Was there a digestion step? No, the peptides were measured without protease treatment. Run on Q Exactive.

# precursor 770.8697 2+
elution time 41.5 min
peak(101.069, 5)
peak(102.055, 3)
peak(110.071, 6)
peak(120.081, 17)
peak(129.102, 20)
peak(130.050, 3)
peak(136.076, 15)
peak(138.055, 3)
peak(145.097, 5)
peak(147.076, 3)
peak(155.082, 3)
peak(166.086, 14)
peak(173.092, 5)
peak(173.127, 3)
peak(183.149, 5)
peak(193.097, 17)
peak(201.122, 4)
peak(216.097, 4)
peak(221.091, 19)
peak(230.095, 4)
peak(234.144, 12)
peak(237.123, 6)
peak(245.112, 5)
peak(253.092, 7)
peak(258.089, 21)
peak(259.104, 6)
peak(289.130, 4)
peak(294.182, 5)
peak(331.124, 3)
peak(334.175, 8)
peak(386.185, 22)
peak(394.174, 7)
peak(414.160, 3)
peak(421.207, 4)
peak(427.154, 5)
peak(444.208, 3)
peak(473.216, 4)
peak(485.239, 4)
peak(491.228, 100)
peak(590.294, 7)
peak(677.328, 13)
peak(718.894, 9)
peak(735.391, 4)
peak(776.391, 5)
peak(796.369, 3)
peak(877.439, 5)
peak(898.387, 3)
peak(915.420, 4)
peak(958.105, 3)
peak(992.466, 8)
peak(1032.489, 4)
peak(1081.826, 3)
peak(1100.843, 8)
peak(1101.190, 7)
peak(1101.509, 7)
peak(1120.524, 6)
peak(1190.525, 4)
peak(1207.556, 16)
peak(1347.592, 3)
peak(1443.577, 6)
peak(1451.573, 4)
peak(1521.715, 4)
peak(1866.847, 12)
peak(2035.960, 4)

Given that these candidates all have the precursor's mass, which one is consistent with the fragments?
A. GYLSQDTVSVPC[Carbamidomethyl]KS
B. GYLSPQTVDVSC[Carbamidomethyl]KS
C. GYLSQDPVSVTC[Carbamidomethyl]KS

GYLSQDTVSVPC[Carbamidomethyl]KS, candidate A.

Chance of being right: 99%
Ion assignments:
* 101.069 = immonium Q
* 136.076 = immonium Y
* 173.127 = int. LS-CO
* 193.097 = a2
* 201.122 = int. LS
* 216.097 = int. SQ
* 221.091 = b2
* 230.095 = int. PC[Carbamidomethyl]-CO
* 234.144 = y2
* 258.089 = int. PC[Carbamidomethyl]
* 289.130 = int. C[Carbamidomethyl]K
* 331.124 = int. SQD
* 334.175 = b3
* 386.185 = int. PC[Carbamidomethyl]K
* 394.174 = y3
* 421.207 = b4
* 444.208 = int. LSQD
* 473.216 = y4-H2O
* 491.228 = y4
* 590.294 = y5
* 677.328 = y6
* 776.391 = y7
* 877.439 = y8
* 992.466 = y9
* 1032.489 = b10-H2O
* 1120.524 = y10
* 1190.525 = y11-NH3
* 1207.556 = y11